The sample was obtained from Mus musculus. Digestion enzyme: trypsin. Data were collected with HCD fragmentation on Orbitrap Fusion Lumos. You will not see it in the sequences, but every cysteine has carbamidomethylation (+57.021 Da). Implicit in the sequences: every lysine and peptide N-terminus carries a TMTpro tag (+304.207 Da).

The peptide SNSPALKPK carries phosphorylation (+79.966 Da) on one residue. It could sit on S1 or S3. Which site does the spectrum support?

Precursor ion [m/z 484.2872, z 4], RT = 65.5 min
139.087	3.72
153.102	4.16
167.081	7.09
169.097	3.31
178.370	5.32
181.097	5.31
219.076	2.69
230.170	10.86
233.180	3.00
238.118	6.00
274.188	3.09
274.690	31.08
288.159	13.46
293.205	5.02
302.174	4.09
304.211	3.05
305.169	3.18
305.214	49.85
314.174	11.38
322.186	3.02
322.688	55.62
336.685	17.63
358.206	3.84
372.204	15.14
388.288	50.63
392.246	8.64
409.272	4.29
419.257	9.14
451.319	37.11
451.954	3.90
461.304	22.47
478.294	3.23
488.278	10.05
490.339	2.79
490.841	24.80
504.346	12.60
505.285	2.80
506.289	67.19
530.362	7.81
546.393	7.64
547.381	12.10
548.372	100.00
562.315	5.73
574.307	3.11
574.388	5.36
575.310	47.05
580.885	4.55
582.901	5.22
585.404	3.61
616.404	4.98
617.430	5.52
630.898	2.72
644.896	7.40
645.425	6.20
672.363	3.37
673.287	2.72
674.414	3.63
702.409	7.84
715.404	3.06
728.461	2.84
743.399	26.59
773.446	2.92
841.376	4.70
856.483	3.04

Site = S3; peptide = SNS[Phospho]PALKPK. For b(1) at 392.246 and b(2) at 506.289, S3 gives a match and placement on S1 gives none.

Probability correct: 99%
Marked peaks:
mz,ion
169.097,PA internal
274.690,y(2)^2+
305.214,tag ion
392.246,b(1)
451.319,y(1)
478.294,a(2)
488.278,b(2)-H2O
490.841,y(3)^2+
506.289,b(2)
530.362,y(2)-H2O
546.393,LK internal
547.381,y(4)^2+
548.372,y(2)
574.388,y(5)-NH3^2+
575.310,b(3)-H3PO4
582.901,y(5)^2+
617.430,ALK internal
644.896,b(7)-H3PO4^2+
672.363,b(4)-H3PO4
673.287,b(3)
743.399,b(5)-H3PO4
841.376,b(5)
856.483,b(6)-H3PO4